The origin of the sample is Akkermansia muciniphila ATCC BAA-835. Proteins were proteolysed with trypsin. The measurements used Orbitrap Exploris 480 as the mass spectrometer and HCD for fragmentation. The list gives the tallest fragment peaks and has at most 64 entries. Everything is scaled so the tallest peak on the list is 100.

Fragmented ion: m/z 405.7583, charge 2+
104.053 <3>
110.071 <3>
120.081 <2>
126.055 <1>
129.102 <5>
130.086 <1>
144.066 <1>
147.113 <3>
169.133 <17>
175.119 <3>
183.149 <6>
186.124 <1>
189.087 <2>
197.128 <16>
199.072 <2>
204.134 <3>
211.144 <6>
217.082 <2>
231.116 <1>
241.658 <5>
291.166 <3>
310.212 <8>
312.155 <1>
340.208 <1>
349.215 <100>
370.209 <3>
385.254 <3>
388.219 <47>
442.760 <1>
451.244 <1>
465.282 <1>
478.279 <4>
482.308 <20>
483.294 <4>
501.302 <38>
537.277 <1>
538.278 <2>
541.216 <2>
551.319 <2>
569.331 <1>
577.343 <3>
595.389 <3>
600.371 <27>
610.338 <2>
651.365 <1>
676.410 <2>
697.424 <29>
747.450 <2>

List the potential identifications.
IPVLPSGK 99%

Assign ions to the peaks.
147.11 y1
204.13 y2
291.17 y3
388.22 y4
501.30 y5
600.37 y6
697.42 y7
349.22 y7²⁺
211.14 b2
310.21 b3
129.10 y1-H2O
130.09 y1-NH3
186.12 y2-H2O
370.21 y4-H2O
483.29 y5-H2O
340.21 y7-H2O²⁺
183.15 a2
169.13 int PV-CO
197.13 int PV
551.32 int PVLPSG
Probably co-isolated: MSNHAVVGVFR (3+, m/z 406.21): y1 175.12, y4 478.28, b5 541.22, y5 577.34, y6 676.41, y7 747.45